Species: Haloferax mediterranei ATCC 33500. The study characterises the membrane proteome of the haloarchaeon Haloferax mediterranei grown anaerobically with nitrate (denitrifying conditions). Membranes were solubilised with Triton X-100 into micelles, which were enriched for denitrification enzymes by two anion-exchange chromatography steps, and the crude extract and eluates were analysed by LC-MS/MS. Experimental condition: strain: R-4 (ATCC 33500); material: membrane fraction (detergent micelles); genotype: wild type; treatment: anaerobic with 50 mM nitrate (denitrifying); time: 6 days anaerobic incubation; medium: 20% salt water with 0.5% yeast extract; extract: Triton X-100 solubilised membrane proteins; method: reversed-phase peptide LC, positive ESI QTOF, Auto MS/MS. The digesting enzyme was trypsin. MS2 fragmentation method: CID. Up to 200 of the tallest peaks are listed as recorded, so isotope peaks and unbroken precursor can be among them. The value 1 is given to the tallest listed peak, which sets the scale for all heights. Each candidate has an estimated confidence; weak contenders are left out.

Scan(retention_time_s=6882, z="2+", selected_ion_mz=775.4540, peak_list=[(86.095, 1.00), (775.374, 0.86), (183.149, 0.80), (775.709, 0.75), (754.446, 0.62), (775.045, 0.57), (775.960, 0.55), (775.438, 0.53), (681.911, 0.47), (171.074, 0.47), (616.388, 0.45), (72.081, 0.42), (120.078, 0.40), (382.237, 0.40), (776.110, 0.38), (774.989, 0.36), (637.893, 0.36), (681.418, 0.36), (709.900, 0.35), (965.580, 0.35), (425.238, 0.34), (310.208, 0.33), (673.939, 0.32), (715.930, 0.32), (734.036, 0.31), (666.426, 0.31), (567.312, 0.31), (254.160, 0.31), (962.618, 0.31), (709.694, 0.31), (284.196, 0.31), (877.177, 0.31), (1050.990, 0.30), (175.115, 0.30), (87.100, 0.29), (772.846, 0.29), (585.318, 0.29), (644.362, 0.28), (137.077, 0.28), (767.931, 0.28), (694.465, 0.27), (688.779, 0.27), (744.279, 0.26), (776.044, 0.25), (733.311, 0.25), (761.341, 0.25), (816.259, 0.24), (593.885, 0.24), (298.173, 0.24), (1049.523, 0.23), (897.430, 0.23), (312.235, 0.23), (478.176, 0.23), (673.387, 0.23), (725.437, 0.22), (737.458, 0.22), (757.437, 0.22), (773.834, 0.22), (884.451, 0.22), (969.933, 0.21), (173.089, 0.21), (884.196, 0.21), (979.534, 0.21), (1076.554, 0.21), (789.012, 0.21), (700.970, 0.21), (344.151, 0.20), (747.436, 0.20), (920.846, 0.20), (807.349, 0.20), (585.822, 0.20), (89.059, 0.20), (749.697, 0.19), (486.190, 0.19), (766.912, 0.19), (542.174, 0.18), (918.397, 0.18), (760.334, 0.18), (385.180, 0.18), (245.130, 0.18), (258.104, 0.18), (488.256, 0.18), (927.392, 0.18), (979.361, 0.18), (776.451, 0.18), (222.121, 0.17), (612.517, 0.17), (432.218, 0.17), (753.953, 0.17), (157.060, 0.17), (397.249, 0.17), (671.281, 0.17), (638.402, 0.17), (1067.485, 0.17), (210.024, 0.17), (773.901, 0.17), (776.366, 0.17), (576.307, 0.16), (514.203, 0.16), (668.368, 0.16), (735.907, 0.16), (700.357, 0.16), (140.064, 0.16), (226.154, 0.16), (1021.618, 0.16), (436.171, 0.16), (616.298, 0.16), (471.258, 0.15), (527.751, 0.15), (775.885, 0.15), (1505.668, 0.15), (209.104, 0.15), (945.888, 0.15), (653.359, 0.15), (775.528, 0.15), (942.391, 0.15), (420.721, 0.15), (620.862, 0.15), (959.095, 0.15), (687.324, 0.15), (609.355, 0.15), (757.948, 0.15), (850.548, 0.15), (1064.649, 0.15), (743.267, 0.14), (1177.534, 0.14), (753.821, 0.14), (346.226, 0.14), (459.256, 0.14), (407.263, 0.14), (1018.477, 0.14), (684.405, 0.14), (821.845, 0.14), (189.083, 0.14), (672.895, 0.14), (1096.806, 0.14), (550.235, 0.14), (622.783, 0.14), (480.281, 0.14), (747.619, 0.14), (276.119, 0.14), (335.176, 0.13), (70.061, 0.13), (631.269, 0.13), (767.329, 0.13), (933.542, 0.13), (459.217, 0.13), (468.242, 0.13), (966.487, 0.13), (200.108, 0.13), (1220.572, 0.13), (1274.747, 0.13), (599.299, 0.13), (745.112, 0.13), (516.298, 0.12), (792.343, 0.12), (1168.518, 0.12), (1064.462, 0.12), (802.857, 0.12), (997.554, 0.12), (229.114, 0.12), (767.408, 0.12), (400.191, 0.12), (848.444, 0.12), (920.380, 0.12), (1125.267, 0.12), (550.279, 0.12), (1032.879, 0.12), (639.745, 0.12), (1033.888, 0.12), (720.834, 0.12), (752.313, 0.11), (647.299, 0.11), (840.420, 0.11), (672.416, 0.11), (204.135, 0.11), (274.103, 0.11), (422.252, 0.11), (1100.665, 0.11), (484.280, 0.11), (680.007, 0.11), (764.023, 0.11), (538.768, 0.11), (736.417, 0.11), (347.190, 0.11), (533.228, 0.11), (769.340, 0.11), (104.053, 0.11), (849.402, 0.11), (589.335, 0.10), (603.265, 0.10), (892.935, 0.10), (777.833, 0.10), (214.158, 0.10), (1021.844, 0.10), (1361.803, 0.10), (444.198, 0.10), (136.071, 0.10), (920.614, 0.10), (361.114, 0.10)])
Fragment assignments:
* 72.081 = imm V
* 86.095 = imm L/I
* 171.074 = b(2)-H2O
* 189.083 = b(2)
* 258.104 = b(3)-H2O
* 276.119 = b(3)
* 298.173 = int. SPL
* 382.237 = y(3)
* 422.252 = int. LK[Carbamyl]H
* 425.238 = int. PLVD
* 468.242 = b(5)-H2O
* 567.312 = b(6)-H2O
* 576.307 = b(11)-NH3 2+
* 585.318 = b(6)
* 609.355 = int. PLVDLA
* 637.893 = y(11) 2+
* 644.362 = b(12)-H2O 2+
* 653.359 = b(12) 2+
* 666.426 = y(5)
* 672.416 = y(12)-H2O 2+
* 672.895 = y(12)-NH3 2+
* 681.418 = y(12) 2+
* 700.357 = b(7)
* 709.900 = b(13) 2+
* 715.930 = y(13)-H2O 2+
* 737.458 = y(6)
* 850.548 = y(7)
* 965.580 = y(8)
* 979.534 = b(10)-H2O
* 997.554 = b(10)
* 1064.649 = y(9)
* 1361.803 = y(12)
Possible identities:
1. TSSPLVDLALK[Carbamyl]HLL 90%
Calculated mass: 1548.8875 Da; Mass error: +3.8 ppm; Matched intensity: 20%; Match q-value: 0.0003; Source protein: Uncharacterized protein (HFX_2958, I3R8R2); Position in protein: 132-145; Neutral mass: 1548.893 Da; Residues the ladder does not order: T1-S2, P4-L5